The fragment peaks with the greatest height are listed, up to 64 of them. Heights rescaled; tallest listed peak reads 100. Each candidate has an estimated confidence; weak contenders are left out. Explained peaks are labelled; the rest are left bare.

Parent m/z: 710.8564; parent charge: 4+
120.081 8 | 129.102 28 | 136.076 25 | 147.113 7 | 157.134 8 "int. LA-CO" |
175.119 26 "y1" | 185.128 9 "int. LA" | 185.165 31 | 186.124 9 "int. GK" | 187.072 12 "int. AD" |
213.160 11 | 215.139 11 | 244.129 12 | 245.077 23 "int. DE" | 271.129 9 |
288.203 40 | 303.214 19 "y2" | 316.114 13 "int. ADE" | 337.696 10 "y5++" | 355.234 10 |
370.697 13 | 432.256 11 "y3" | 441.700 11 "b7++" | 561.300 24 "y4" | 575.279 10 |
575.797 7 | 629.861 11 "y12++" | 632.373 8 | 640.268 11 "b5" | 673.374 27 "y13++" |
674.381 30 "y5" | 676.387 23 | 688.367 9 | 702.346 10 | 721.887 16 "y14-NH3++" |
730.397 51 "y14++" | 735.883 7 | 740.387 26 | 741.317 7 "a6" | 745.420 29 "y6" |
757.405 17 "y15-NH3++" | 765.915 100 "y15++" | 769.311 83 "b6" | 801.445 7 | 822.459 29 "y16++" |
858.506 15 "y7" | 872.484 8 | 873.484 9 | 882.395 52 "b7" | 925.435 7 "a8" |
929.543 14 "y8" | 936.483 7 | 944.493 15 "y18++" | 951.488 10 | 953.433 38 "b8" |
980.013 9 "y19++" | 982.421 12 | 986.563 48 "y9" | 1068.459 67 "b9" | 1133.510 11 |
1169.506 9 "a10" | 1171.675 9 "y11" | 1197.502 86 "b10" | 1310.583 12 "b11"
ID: (-17.03)-QQERDELADEIANSSGKGALALEEKR
Confidence in the match: almost certain
Mods: cyclisation to pyroglutamate on the N-terminus
Error: +0.6 ppm
Share of listed intensity explained: 72%
Bonds covered: 20 of 25
From protein: Myosin-9 (MYH9, P35579)
Protein positions: 1700-1725
Species: Homo sapiens
Order not shown by the fragments: Q1-D5, G16-K17

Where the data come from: Derived from Homo sapiens. The sample: clinical group: histologically normal; time: fetal; material: gut; extract: basic reversed-phase peptide fractionation; method: basic reversed-phase fractionation, LTQ Orbitrap Elite; fraction: 15. Fragmentation method: HCD.